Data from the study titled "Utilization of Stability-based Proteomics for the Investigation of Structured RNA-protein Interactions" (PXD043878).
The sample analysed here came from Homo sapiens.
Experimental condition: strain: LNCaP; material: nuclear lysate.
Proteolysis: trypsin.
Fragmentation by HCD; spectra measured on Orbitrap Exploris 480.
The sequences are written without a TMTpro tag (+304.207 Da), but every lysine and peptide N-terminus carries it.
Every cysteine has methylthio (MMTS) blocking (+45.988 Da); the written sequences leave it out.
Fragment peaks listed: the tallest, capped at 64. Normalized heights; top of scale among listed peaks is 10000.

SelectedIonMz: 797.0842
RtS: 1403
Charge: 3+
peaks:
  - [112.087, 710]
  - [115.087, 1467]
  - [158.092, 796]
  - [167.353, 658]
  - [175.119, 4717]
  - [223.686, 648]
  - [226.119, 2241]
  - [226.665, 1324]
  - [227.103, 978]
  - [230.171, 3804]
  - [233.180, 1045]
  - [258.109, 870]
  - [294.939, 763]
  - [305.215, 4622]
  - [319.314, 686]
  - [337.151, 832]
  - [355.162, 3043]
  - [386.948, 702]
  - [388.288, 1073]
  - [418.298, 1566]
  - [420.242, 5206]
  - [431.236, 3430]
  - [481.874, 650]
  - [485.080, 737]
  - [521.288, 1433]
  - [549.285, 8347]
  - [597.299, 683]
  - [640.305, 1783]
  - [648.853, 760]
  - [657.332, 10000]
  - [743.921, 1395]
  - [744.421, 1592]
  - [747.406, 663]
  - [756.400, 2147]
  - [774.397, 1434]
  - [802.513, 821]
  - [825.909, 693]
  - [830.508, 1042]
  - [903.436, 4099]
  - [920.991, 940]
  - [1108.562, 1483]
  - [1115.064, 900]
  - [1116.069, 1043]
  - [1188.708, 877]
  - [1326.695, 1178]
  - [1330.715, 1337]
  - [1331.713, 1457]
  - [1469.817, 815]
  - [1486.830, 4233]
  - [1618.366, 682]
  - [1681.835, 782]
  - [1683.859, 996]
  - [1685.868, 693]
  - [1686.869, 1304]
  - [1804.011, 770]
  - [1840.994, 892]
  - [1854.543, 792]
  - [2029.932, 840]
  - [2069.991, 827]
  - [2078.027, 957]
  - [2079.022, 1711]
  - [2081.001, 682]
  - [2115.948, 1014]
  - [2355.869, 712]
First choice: DEPQEPSNKVPEQQR (confidence 99%)
Modifications: only the fixed ones
Chemical formula: C89[13C]14H167N25[15N]4O35
Share of listed intensity explained: 64%
Bonds covered: 9 of 14
Source protein: Nucleoprotein TPR (TPR, P12270)
Position in protein: 1629-1643
Species: Homo sapiens
Stretches of unproven order: P3-Q4, P6-N8, P11-E12
Ions assigned: y1 = 175.119 | y3 = 431.236 | y5 = 657.332 | y6 = 756.400 | y7 = 1188.708 | y10 = 1486.830 | y10++ = 743.921 | y13 = 1840.994 | y13++ = 920.991 | b1 = 420.242 | b2 = 549.285 | b4 = 774.397 | b5 = 903.436 | y1-NH3 = 158.092 | y5-NH3 = 640.305 | y10-NH3 = 1469.817 | a2 = 521.288 | int PQ = 226.119 | int EP = 227.103 | int QE = 258.109 | int EPQ-H2O = 337.151 | int EPQ = 355.162 | int PSNKV = 830.508 | imm R-NH3 = 112.087 | whole tag = 305.215 | y10++ 13C = 744.421